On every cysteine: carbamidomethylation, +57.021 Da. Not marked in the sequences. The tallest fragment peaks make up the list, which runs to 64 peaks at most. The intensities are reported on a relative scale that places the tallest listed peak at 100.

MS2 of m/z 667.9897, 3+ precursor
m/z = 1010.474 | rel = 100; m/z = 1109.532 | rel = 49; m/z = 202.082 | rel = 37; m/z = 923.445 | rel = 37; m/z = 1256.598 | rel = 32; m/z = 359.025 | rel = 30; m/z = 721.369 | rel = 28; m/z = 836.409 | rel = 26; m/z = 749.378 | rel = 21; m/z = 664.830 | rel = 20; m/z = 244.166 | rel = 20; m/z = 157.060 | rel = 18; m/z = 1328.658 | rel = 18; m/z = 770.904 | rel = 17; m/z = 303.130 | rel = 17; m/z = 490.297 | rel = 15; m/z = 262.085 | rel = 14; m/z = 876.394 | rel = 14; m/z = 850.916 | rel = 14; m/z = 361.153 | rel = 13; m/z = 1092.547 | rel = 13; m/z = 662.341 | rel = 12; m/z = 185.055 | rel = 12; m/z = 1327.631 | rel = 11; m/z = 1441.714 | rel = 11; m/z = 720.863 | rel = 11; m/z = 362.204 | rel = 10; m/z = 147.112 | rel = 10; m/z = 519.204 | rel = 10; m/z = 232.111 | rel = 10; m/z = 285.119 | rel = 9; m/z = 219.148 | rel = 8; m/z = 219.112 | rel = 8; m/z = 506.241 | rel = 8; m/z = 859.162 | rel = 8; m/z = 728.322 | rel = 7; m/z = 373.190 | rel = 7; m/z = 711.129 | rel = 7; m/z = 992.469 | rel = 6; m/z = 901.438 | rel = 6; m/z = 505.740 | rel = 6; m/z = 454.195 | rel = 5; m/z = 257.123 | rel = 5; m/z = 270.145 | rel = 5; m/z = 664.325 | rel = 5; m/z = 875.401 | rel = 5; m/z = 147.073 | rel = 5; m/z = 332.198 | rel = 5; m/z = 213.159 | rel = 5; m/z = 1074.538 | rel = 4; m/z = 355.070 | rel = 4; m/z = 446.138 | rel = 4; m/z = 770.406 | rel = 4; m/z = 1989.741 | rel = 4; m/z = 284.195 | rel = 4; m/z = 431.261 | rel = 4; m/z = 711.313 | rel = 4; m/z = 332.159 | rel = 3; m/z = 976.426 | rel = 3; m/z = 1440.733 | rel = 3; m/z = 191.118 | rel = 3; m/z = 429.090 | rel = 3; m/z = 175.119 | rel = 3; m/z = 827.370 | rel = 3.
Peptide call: SNTCVLAFVSSSSGDKSQK
Probability correct: 99%
Modified residues: only the fixed ones; Theoretical neutral mass: 2000.9473 Da; Mass error: -0.0 ppm; Backbone bonds with an ion: 15 of 18; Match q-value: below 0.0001; From protein: protein disulfide-isomerase (SMACR_01494, A0A8S8ZG83)
Peak assignments: y1 (147.11), y3 (362.20), y4 (490.30), y6 (662.34), y7 (749.38), y8 (836.41), y9 (923.45), y10 (1010.47), y10 2+ (505.74), y11 (1109.53), y12 (1256.60), y13 (1327.63), y13 2+ (664.33), y14 (1440.73), y14 2+ (720.86), y15 2+ (770.41), b2 (202.08), b3 (303.13), b2-NH3 (185.06), b3-H2O (285.12), b4-NH3 (446.14), b8-H2O (875.40), b8-NH3 (876.39), internal AF-CO (191.12), internal VL (213.16), internal AF (219.11), internal TC (262.09), internal VLA (284.20), internal LAF (332.20), internal TCV (361.15), internal CVL (373.19), internal VLAF (431.26)

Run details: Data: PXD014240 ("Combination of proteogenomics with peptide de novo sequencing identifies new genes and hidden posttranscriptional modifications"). The sample derives from Sordaria macrospora. Recorded for this sample: strain: R19027 (wild type); genotype: wild type; genome: PRJNA391581; material: mycelium; time: 7 days; medium: BMM liquid medium; method: trypsin digestion, pH 8. Digest: trypsin.